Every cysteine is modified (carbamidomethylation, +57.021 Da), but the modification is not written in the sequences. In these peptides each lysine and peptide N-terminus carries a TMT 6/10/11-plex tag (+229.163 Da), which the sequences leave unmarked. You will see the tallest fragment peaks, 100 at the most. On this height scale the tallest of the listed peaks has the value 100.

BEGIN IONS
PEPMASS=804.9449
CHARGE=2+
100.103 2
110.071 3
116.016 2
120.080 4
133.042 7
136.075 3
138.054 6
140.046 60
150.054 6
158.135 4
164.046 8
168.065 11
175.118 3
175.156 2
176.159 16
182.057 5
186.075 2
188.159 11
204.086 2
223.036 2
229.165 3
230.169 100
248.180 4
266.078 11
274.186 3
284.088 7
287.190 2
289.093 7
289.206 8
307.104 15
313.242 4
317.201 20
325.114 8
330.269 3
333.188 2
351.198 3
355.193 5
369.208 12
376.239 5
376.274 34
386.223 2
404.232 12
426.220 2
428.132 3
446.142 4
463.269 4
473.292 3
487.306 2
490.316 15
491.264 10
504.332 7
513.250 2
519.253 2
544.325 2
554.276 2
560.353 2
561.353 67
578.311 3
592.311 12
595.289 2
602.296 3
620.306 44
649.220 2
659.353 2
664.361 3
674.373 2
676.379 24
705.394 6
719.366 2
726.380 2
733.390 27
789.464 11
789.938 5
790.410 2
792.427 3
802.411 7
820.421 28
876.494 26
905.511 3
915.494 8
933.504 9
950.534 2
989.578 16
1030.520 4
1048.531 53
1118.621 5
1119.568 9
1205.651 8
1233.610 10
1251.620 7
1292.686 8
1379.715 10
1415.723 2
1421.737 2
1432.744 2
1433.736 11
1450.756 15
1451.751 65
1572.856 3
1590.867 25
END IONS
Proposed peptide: SSSELSIDANK
Reliability: 0.99
Mods: only the fixed ones; Elemental formula: C62[13C]8H119N15[15N]2O25; Error: -1.2 ppm; Share of listed intensity explained: 58%; Species: Nematostella vectensis; Stretches of unproven order: none
Fragment assignments:
- 230.169: intact tag
- 561.353: y3
- 1048.531: b8
- 620.306: b4
- 376.274: y1
- 820.421: b6
- 733.390: b5
- 876.494: y6
- 676.379: y4
- 317.201: b1
- 989.578: y7
- 490.316: y2
- 592.311: a4
- 404.232: b2
- 789.464: y5
- 491.264: b3
- 1233.610: b10
- 933.504: b7
- 1119.568: b9
- 289.206: a1
- 1292.686: y10
- 1205.651: y9
- 915.494: b7-H2O
- 802.411: b6-H2O
- 705.394: a5
- 1118.621: y8
- 376.239: a2
- 463.269: a3
- 1030.520: b8-H2O
- 905.511: a7
- 792.427: a6
- 602.296: b4-H2O
- 473.292: y2-NH3
- 544.325: y3-NH3
- 659.353: y4-NH3
- 386.223: b2-H2O

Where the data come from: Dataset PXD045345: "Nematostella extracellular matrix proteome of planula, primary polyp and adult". The sample is from Nematostella vectensis. The sample: material: decellularized mesoglea (extracellular matrix). Peptides were generated by digestion with trypsin. Note that the instrument was Q Exactive.